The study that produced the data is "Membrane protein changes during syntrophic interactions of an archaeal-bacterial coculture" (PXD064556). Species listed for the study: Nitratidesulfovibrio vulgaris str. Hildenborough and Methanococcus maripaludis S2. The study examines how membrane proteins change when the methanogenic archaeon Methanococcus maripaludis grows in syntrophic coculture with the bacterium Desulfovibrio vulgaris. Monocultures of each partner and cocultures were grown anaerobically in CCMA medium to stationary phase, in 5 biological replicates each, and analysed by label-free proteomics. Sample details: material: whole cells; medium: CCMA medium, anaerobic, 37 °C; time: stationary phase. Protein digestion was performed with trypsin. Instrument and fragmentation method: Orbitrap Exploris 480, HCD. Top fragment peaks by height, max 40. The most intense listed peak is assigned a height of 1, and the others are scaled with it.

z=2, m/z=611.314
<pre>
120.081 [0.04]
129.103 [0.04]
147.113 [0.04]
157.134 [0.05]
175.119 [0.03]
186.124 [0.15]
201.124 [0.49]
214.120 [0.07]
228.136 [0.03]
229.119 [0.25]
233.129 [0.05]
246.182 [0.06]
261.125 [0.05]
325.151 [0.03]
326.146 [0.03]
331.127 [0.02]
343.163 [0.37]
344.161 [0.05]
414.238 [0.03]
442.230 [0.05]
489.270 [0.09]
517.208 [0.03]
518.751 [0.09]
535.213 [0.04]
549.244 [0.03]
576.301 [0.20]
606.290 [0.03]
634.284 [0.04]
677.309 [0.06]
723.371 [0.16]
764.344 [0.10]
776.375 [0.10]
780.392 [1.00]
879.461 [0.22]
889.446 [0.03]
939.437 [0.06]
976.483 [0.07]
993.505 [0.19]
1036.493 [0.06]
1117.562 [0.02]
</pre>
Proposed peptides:
  DLNVGFSGGEVK (confidence 0.99)
Theoretical neutral mass: 1220.6037 Da
Backbone bonds with an ion: 8 of 11
Protein: ABC transporter ATP-binding protein (MMP1168, Q6LY25)
Species: Methanococcus maripaludis
Marked peaks: 780.392 is y8 | 201.124 is a2 | 343.163 is b3 | 229.119 is b2 | 879.461 is y9 | 576.301 is y6 | 993.505 is y10 | 723.371 is y7 | 186.124 is internal-NV-CO | 489.270 is y5 | 214.120 is internal-NV | 976.483 is y10-NH3 | 246.182 is y2 | 442.230 is b4 | 129.103 is y1-H2O | 147.113 is y1 | 120.081 is imm F | 414.238 is y4-H2O | 325.151 is b3-H2O | 228.136 is internal-LN | 331.127 is internal-SGGE